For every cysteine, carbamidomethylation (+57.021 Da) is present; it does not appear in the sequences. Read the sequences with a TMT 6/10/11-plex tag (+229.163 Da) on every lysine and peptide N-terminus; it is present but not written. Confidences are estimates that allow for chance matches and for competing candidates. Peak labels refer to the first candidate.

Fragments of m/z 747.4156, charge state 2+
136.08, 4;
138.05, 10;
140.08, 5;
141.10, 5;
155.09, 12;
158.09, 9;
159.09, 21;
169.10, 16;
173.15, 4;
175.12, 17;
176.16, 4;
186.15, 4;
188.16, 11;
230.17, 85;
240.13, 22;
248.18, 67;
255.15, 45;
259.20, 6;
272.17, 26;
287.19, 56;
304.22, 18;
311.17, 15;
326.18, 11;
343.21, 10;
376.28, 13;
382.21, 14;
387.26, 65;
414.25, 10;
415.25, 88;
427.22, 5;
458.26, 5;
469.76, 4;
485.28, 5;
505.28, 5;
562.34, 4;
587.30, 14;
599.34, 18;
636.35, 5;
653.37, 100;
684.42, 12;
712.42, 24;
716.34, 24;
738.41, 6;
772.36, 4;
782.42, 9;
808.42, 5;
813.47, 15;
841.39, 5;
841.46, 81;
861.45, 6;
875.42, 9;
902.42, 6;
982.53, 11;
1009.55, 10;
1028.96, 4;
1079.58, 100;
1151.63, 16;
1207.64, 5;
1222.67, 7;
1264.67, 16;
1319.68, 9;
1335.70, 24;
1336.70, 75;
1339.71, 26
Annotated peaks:
ion	m/z
internal PA-CO	141.10
y1-NH3	158.09
internal PA	169.10
y1	175.12
cleaved tag	230.17
internal PAA	240.13
y2-NH3	255.15
a1	259.20
y2	272.17
b1	287.19
internal PAAA	311.17
y3-NH3	326.18
y3	343.21
internal PAAAA	382.21
a2	387.26
y4	414.25
b2	415.25
internal PSLE	427.22
y5	485.28
b4	599.34
y7-NH3	636.35
y7	653.37
a5	684.42
b5	712.42
precursor-H2O^2	738.41
y8	782.42
a6	813.47
b6	841.46
y10	982.53
b8	1009.55
y11	1079.58
b10	1151.63
y12	1207.64
b11	1222.67
Leading candidate: GQPSLEPAAAAPR
Probability: 99%
Lower-ranked matches: none
Modified residues: only the fixed ones; Precursor mass error: -2.3 ppm; Intensity explained: 69%; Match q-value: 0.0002; Taxon: Homo sapiens; Precursor neutral mass: 1492.817 Da; Order not shown by the fragments: P7-A8

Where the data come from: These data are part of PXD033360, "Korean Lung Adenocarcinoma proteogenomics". The sample under study is from Homo sapiens. Recorded for this sample: material: lung tissue; clinical group: never-smoker lung adenocarcinoma without EGFR or ALK alteration; extract: tryptic peptides, high-pH reversed-phase fraction, global proteome; fraction: 1. Cleavage enzyme: trypsin. Acquisition: HCD on Q Exactive.